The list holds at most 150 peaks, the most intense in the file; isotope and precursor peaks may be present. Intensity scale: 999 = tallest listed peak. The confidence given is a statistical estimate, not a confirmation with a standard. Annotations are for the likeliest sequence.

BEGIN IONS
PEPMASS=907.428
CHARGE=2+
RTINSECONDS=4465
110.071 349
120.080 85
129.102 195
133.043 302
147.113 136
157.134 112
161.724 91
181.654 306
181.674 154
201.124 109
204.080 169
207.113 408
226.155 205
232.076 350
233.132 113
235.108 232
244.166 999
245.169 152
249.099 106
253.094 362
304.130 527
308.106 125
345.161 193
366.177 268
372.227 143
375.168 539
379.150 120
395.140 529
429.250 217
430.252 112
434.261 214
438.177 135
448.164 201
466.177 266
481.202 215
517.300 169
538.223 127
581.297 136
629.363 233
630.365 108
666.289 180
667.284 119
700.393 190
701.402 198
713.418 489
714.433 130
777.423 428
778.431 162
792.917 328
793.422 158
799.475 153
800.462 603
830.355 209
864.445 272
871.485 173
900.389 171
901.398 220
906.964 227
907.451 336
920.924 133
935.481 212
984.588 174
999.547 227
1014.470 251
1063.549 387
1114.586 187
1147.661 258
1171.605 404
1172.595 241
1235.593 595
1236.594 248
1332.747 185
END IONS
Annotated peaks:
- 147.113: y1 +K
- 434.261: y4 +SSI
- 581.297: y5 +M[Oxidation]
- 777.423: y7 +PV
- 864.445: y8 +S
- 935.481: y9 +A
- 1063.549: y11 +GA
- 1235.593: y13 +GD
- 235.108: b2 +SF
- 395.140: b3 +C[Carbamidomethyl]
- 466.177: b4 +A
- 129.102: y1-H2O
- 517.300: y5-CH4SO
- 713.418: y7-CH4SO
- 871.485: y9-CH4SO
- 999.547: y11-CH4SO
- 1171.605: y13-CH4SO
- 448.164: b4-H2O
- 207.113: a2
- 345.161: int. C[Carbamidomethyl]AL
- 120.080: Imm-F
- 133.043: Imm-C(cam)
- 778.431: y7 isotope
- 1236.594: y13 isotope
Shortlist:
  SFC[Carbamidomethyl]ALGDGAASPVM[Oxidation]SSIK: 99%
Theoretical neutral mass: 1812.8386 Da
Explained intensity: 38%
Bond coverage: 11 of 17
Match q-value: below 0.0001
Taxon: Mycobacterium tuberculosis
Observed mass: 1812.841 Da
Stretches of unproven order: S1-F2, G6-D7, G8-A9, P12-V13, S15-I17
Likely co-fragmented peptide: VEHDGQYAIVASLGGAPK (2+, m/z 906.47): y2 244.166, b3 366.177, y4 372.227, y5 429.250, b4 481.202, b5 538.223, y7 629.363, b6 666.289, b8 900.389

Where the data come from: The sample is from Mycobacterium tuberculosis H37Rv. The proteins were cleaved with trypsin. Acquisition instrument: Orbitrap Eclipse.